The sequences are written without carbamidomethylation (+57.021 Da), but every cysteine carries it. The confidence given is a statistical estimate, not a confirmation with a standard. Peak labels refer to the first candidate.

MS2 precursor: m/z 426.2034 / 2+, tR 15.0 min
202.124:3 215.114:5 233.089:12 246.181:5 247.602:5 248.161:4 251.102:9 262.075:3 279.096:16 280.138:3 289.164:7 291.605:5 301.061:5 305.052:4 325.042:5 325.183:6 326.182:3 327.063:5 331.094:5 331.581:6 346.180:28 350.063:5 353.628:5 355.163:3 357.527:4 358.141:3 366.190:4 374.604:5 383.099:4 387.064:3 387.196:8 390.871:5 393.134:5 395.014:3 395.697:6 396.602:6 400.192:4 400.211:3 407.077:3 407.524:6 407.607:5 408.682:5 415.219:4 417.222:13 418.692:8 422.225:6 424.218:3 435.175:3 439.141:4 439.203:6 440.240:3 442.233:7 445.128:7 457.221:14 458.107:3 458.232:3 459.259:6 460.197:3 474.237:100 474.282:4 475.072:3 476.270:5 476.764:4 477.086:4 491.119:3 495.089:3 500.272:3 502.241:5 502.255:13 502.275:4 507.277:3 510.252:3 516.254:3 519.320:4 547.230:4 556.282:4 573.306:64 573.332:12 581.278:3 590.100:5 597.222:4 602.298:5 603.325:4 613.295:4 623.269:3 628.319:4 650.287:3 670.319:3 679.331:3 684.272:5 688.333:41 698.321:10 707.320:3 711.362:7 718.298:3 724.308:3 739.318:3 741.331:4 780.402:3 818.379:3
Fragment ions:
  289.164 y3 +GGR
  346.180 y4 +G
  417.222 y5 +A
  474.237 y6 +G
  573.306 y7 +V
  688.333 y8 +D
  279.096 b2 +YD
  215.114 y2-NH3
  400.192 y5-NH3
  457.221 y6-NH3
  556.282 y7-NH3
  670.319 y8-H2O
  251.102 a2
Candidate: YDVGAGGGR
Estimated confidence: firm
Mods: none; Chemical formula: C35H54N12O13; Error: -1.3 ppm; Intensity explained: 43%; Bonds covered: 6 of 8; Source protein: Glutamate racemase (murI, A0A0H3CCL4); Position in protein: 246-254; Species: Caulobacter vibrioides; Measured neutral mass: 850.392 Da; Stretches of unproven order: G7-R9

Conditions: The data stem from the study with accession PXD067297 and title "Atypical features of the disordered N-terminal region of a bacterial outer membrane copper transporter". Sample species: Caulobacter vibrioides NA1000. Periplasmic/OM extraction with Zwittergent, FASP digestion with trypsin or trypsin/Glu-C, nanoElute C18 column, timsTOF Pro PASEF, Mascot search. Conditions of this sample: strain: NA1000; medium: PYE. The proteins underwent trypsin digestion. The mass spectrometer was timsTOF Pro.